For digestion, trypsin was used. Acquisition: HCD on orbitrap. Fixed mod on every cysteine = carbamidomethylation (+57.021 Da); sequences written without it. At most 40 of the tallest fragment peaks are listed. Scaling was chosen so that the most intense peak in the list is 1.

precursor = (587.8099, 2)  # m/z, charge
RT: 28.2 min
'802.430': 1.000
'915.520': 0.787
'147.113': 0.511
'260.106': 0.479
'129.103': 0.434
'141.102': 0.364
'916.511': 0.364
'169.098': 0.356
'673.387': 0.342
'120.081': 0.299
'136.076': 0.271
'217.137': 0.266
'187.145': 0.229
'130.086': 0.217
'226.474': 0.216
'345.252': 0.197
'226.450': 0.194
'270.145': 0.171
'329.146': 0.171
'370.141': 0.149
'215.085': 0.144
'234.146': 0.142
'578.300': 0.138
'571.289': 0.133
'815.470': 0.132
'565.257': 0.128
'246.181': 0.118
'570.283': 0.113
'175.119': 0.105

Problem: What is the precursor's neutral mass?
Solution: 1173.605 Da, calculated as (m/z − 1.00728) × 2.

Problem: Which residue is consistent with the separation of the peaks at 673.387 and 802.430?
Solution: A residue mass of 129.043, that of glutamate (E), matches the observed gap of 129.043.

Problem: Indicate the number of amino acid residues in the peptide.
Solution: 11 residues long.

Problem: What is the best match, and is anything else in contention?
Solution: AGMLENDVVVK
Estimated confidence: 0.99

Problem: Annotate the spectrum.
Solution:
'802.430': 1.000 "y7"
'915.520': 0.787 "y8"
'147.113': 0.511 "y1"
'260.106': 0.479 "b3"
'129.103': 0.434 "y1-H2O"
'141.102': 0.364 "?"
'916.511': 0.364 "?"
'169.098': 0.356 "?"
'673.387': 0.342 "y6"
'120.081': 0.299 "?"
'136.076': 0.271 "?"
'217.137': 0.266 "?"
'187.145': 0.229 "?"
'130.086': 0.217 "y1-NH3"
'226.474': 0.216 "?"
'345.252': 0.197 "y3"
'226.450': 0.194 "?"
'270.145': 0.171 "?"
'329.146': 0.171 "NDV internal"
'370.141': 0.149 "?"
'215.085': 0.144 "?"
'234.146': 0.142 "?"
'578.300': 0.138 "?"
'571.289': 0.133 "?"
'815.470': 0.132 "?"
'565.257': 0.128 "?"
'246.181': 0.118 "y2"
'570.283': 0.113 "?"
'175.119': 0.105 "?"